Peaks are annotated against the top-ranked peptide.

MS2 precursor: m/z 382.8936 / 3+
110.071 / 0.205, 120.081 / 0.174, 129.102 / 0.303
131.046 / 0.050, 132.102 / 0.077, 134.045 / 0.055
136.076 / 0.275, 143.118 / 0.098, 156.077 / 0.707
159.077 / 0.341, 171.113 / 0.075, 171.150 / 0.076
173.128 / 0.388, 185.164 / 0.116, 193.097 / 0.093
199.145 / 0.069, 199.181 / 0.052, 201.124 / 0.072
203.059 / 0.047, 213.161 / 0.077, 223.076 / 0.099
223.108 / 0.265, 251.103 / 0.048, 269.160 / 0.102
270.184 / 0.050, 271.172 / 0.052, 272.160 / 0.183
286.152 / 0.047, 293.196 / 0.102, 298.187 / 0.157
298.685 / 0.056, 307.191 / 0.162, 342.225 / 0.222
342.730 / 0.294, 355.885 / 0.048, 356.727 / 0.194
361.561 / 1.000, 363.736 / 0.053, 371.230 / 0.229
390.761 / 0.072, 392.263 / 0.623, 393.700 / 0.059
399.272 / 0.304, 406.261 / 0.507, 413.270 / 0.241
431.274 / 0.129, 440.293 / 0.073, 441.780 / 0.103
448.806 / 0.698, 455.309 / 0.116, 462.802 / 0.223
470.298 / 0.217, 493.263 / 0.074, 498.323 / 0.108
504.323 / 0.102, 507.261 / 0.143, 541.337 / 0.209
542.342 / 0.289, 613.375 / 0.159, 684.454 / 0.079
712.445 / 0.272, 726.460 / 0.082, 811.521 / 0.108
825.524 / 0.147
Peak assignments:
  159.077 y(2)-CH4SO
  173.128 a(2)
  201.124 b(2)
  223.076 y(2)
  270.184 AVV internal
  272.160 y(3)-CH4SO
  298.187 b(6)-H2O^2+
  298.685 b(6)-NH3^2+
  307.191 b(6)^2+
  342.225 RGK internal
  356.727 b(7)^2+
  361.561 precursor-CH4SO^3+
  371.230 y(4)-CH4SO
  406.261 b(8)^2+
  455.309 LRGK internal
  462.802 b(9)^2+
  470.298 y(5)-CH4SO
  541.337 y(6)-CH4SO
  542.342 b(5)
  613.375 b(6)
  684.454 a(7)
  712.445 b(7)
  811.521 b(8)
Possible peptides: {"SLRGKAVVLM(+15.99)G": "firm, 99%"}
Molecular formula: C49H91N15O14S; Calculated mass: 1145.6591 Da; Bond coverage: 6 of 10; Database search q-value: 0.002; From protein: Large ribosomal subunit protein uL10 (RPLP0, P05388); Observed mass: 1145.659 Da

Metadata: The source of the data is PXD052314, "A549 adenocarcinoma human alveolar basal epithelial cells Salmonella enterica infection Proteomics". The study covers Escherichia coli and Homo sapiens. Sample conditions: strain: A549; material: cells. No digest: the peptides were measured without adding a protease. MS2 spectra: HCD, acquired on Orbitrap Exploris 480.